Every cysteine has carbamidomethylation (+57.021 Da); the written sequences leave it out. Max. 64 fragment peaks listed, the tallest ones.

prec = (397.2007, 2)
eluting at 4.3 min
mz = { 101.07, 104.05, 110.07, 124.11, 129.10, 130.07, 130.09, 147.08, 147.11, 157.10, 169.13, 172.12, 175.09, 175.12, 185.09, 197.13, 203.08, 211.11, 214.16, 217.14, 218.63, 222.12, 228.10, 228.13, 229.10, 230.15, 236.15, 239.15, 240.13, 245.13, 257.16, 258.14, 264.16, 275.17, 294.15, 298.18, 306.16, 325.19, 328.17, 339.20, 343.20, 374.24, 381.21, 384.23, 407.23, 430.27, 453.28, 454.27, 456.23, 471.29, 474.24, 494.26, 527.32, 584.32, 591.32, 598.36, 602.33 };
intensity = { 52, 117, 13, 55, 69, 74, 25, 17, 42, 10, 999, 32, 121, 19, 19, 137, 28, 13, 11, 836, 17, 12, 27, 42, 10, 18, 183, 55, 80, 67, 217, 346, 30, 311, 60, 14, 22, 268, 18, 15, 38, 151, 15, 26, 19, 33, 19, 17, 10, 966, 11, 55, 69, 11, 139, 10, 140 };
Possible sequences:
1) MAPSIM[Oxidation]K (prob. 0.90)
Calculated mass: 792.3874 Da; Precursor mass error: -0.7 ppm; Explained intensity: 13%; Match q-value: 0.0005; Neutral mass: 792.387 Da; Stretches of unproven order: M1-A2
Matched peaks: 147.11 y1 +K, 294.15 y2 +M[Oxidation], 407.23 y3 +I, 494.26 y4 +S, 591.32 y5 +P, 203.08 b2 +MA, 129.10 y1-H2O, 130.09 y1-NH3, 230.15 y2-CH4SO, 430.27 y4-CH4SO, 527.32 y5-CH4SO, 175.09 a2, 104.05 Imm-M

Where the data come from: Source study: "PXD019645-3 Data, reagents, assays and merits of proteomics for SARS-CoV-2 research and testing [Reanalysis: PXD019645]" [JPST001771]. The proteins had been digested by trypsin. Acquisition instrument: Orbitrap Fusion Lumos.